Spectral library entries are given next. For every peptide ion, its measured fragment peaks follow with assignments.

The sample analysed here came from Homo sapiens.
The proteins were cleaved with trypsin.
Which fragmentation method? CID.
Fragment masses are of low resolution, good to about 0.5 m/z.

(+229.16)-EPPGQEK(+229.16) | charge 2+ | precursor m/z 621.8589
188.06=0.02
230.15=0.18
331.19=0.22 (a1)
359.19=0.48 (b1)
360.16=0.05 (b1 iso1)
376.19=0.09 (y1)
376.96=0.03
388.09=0.02
393.07=0.02
394.17=0.10 (y5^2+)
442.82=1.00 (y6^2+)
447.06=0.06
447.95=0.20
456.16=0.04 (b2)
463.27=0.04
464.91=0.02
503.05=0.02
505.16=0.06 (y2)
505.80=0.02
507.86=0.02
509.00=0.02
522.23=0.03
523.17=0.02
530.01=0.03
531.71=0.02
544.49=0.02
549.74=0.02
558.12=0.06
568.38=0.06
573.08=0.03
585.89=0.06
588.89=0.02
589.70=0.07
590.42=0.04
598.33=0.02
599.93=0.05
603.72=0.25
605.25=0.02
609.72=0.03
612.94=0.18 (parent-18^2+)
614.91=0.03
633.26=0.03 (y3)
690.31=0.12 (y4)
738.16=0.02 (b5)
787.16=0.06
787.93=0.02
849.35=0.02 (b6-18)
850.28=0.03 (b6-17)
866.35=0.04 (y6-18)
867.27=0.06
883.59=0.03
884.37=0.78 (y6)
885.47=0.26 (y6 iso1)
886.52=0.02
995.39=0.02
1012.64=0.03
1013.42=0.03
1014.28=0.02
1070.47=0.03
1084.34=0.09
1085.42=0.06
1086.40=0.09
1087.31=0.09
1088.26=0.10
Reliability: 0.99

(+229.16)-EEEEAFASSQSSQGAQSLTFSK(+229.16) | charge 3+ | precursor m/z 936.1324
376.15=0.41 (y1)
377.16=0.09 (y1 iso1)
463.21=0.08 (y2)
464.17=0.04
480.40=0.04
581.05=0.04
581.89=0.06
584.01=0.04
611.09=0.04
657.09=0.04
688.24=0.12
711.15=0.06
712.54=0.12 (b11^2+)
752.20=0.04
773.11=0.10
806.36=0.05 (y5-18)
812.44=0.06
817.36=0.05 (b5)
822.93=0.05
824.26=0.06 (y5)
824.93=0.06
840.74=0.05
842.80=0.07 (y14^2+)
849.20=0.04
870.08=0.04
884.34=0.06 (b15^2+)
892.06=0.09
894.07=0.05
900.54=0.05
903.25=0.07
904.38=0.04
905.45=0.05
906.38=0.04
909.50=0.12
911.30=0.13 (y6)
914.33=0.04
915.44=0.04
918.71=1.00
920.29=0.07
924.60=0.07
927.41=0.08
964.04=0.09
983.71=0.05
1026.00=0.07
1035.20=0.05
1036.47=0.06
1040.05=0.10
1090.50=0.05
1099.01=0.08 (b19^2+)
1163.31=0.16 (b20-18^2+)
1164.32=0.15
1167.35=0.05
1168.29=0.07
1172.51=0.05 (b20^2+)
1198.35=0.11
1203.53=0.04
1206.99=0.09 (b21-18^2+)
1216.38=0.16 (b21^2+)
1273.40=0.06
1374.51=0.06
1426.36=0.04
1478.55=0.15
1479.49=0.39
1480.53=0.12
Reliability: 0.99

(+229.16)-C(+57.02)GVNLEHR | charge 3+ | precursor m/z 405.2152
174.96=0.10 (y1)
197.98=0.04
198.96=0.05
201.10=0.03
202.08=0.07
230.02=0.07
259.69=0.10
260.93=0.10
273.19=0.05
304.04=0.21
304.94=0.03
312.05=0.09 (y2)
316.73=0.05
319.19=0.04
325.99=0.04
330.28=0.03
333.04=0.26
334.72=0.13 (y5^2+)
343.36=0.03
348.62=0.03
352.15=0.03
356.15=0.03
360.26=0.04
369.04=0.23
373.13=0.09
374.31=0.03
376.18=0.05
377.15=0.03
382.13=0.03
382.91=0.03
384.64=0.05
385.94=0.04
387.11=1.00 (b5^2+)
388.08=0.12
389.09=0.03
389.77=0.05
390.58=0.05
391.56=0.04
393.27=0.09
396.22=0.46
399.44=0.33 (parent-18^3+)
400.07=0.03
441.08=0.13 (y3)
446.27=0.03
447.11=0.08 (b2)
456.63=0.07
478.12=0.04
480.26=0.04
489.10=0.03
491.67=0.04
506.31=0.23
514.17=0.06
519.95=0.03
546.16=0.11 (b3)
554.10=0.08 (y4)
605.96=0.03
635.15=0.10
651.19=0.05
652.24=0.03
653.80=0.03
660.27=0.07 (b4)
661.14=0.03 (b4 iso1)
668.16=0.06 (y5)
677.05=0.09
Reliability: 0.99

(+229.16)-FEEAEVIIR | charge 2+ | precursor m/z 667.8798
230.07=0.16
271.09=0.09 (y2-17)
341.02=0.10
341.97=0.08
349.27=0.10 (a1)
376.17=0.17
377.35=0.21 (b1)
384.53=0.07
429.00=0.20
429.99=0.31
500.23=0.92 (y4)
501.26=0.17 (y4 iso1)
505.13=0.08
506.19=0.24 (b2)
536.57=0.07
601.79=0.09
605.51=0.10
607.19=0.08 (a3)
614.54=0.06
619.00=0.06
629.26=0.10 (y5)
631.70=0.08
632.67=0.10
635.13=0.40 (b3)
636.08=0.15 (b3 iso1)
640.10=0.06
641.08=0.09
645.20=0.09
646.58=0.09
649.11=0.48
650.20=0.23
650.83=0.06
651.95=0.19
655.85=0.17
656.49=0.13
658.08=0.11
659.10=0.37 (parent-18^2+)
700.34=0.45 (y6)
701.24=0.16 (y6 iso1)
706.31=0.26 (b4)
739.90=0.07
807.21=0.16
811.35=0.09 (y7-18)
829.25=0.30 (y7)
830.33=0.09 (y7 iso1)
835.25=0.89 (b5)
836.38=0.15 (b5 iso1)
845.81=0.07
886.08=0.19
934.58=1.00 (b6)
958.32=0.27 (y8)
959.46=0.08 (y8 iso1)
1047.35=0.54 (b7)
1048.30=0.20 (b7 iso1)
1105.45=0.22
1159.40=0.07
1160.43=0.37 (b8)
1161.31=0.08 (b8 iso1)
1162.30=0.10
1176.40=0.39
1177.43=0.33
1178.30=0.34
1179.46=0.25
1180.51=0.22
Reliability: 0.99

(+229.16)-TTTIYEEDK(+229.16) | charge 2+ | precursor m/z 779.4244
331.07=0.02 (b1)
376.31=0.10
377.22=0.03
463.16=0.03
491.13=0.04 (y2)
501.13=0.13
533.10=0.05 (b3)
545.43=0.02
559.22=0.05
573.10=0.02
576.42=0.02
618.71=0.03
620.39=0.03
621.58=0.02
628.28=0.02 (b4-18)
629.27=0.05
646.50=0.08
685.39=0.06
700.11=0.02
705.16=0.04
715.25=0.07
716.18=0.04
726.29=0.08
747.96=1.00
749.84=0.03
751.68=0.03
757.57=0.10
761.11=0.04
761.71=0.12
762.56=0.09
764.05=0.03
765.26=0.02
767.25=0.03
770.94=0.06
810.04=0.02
853.67=0.04
871.33=0.02
912.24=0.10 (y5)
913.35=0.04 (y5 iso1)
922.75=0.02
936.06=0.02
938.98=0.03
977.85=0.02
1000.24=0.03
1001.10=0.03
1026.33=0.04
1067.23=0.02 (b7)
1095.06=0.02
1096.17=0.02
1106.76=0.02
1126.47=0.03 (y7)
1182.35=0.12 (b8)
1183.57=0.14
1201.49=0.04
1213.89=0.02
1227.38=0.04 (y8)
1228.15=0.04
1328.98=0.02
1399.54=0.02
1400.61=0.05
1401.45=0.02
1402.61=0.03
1403.51=0.03
1404.34=0.03
Reliability: 0.99

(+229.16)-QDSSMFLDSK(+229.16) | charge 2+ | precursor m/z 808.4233
230.30=0.14
376.23=0.26 (y1)
401.52=0.10
445.42=0.11 (a2 or y2-18)
463.29=1.00 (y2)
464.23=0.10 (y2 iso1)
473.30=0.39 (b2)
489.35=0.12
505.23=0.12
558.36=0.11
578.43=0.15 (y3)
600.79=0.12
633.35=0.14
635.74=0.17
651.25=0.11
679.22=0.14
691.26=0.10 (y4)
701.47=0.12
717.45=0.18
731.29=0.14
744.35=0.12
748.15=0.10
750.86=0.13
755.89=0.54
758.88=0.12
759.68=0.45
768.51=0.20
776.28=0.44
777.63=0.12
778.50=0.26 (b5)
784.64=0.17
786.22=0.22
788.07=0.36
790.26=0.16
791.13=0.24
793.40=0.13
794.96=0.17
796.52=0.18
799.33=0.39 (parent-18^2+)
800.04=0.38
838.43=0.17 (y5)
846.34=0.11
890.68=0.11
928.50=0.13
942.21=0.13
1012.56=0.12
1016.87=0.10
1038.63=0.22 (b7 or y7-18)
1044.69=0.12
1099.37=0.16
1120.24=0.11
1127.55=0.12
1143.60=0.27 (y8)
1153.39=0.83 (b8)
1154.23=0.35 (b8 iso1)
1172.40=0.10
1186.66=0.60
1240.76=0.27 (b9 or y9-18)
1387.36=0.25
1457.81=0.24
1458.82=0.43
1459.86=0.41
1460.91=0.33
1461.79=0.22
Reliability: 0.99